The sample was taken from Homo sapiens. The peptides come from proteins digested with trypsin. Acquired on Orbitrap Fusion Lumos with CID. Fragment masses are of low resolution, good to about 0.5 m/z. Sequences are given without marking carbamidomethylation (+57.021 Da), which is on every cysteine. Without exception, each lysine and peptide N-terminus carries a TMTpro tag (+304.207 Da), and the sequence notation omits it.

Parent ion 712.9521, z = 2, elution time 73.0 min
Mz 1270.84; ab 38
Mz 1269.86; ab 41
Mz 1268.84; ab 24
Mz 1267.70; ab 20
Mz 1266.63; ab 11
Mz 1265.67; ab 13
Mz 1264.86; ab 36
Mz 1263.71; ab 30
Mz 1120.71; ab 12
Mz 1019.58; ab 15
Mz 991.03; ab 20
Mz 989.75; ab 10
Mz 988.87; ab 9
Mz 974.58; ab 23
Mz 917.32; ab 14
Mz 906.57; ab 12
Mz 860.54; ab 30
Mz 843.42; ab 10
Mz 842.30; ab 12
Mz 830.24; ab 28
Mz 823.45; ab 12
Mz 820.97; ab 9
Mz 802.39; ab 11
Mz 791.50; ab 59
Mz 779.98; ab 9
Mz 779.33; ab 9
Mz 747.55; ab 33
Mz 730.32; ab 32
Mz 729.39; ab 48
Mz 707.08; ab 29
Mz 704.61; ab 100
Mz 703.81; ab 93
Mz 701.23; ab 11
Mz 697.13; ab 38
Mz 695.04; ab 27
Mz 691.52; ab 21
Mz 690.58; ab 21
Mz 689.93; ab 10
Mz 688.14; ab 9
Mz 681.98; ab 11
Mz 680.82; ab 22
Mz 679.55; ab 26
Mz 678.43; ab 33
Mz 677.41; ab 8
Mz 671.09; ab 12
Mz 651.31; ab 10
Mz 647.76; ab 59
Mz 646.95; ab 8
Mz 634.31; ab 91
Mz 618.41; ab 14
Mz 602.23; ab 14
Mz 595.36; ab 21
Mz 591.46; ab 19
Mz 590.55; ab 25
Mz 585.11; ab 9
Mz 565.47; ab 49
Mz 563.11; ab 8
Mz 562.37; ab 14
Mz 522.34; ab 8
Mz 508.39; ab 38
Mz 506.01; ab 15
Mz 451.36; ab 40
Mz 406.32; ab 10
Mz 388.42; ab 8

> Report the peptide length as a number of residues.
A total of 7 residues.

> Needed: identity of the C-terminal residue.
Lysine, i.e. K.

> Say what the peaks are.
451.36 y1 +K | 565.47 y2 +N | 678.43 y3 +I | 791.50 y4 +L | 906.57 y5 +D | 1019.58 y6 +L | 406.32 b1 +T | 634.31 b3 +LD | 747.55 b4 +L | 860.54 b5 +I | 974.58 b6 +N | 703.81 prec-18^2

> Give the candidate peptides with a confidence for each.
TLDLINK [0.99]

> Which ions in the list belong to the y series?
y1, y2, y3, y4, y5 and y6.

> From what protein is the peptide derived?
Protein CIP2A (CIP2A, Q8TCG1), residues 482 to 488.

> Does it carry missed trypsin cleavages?
None present.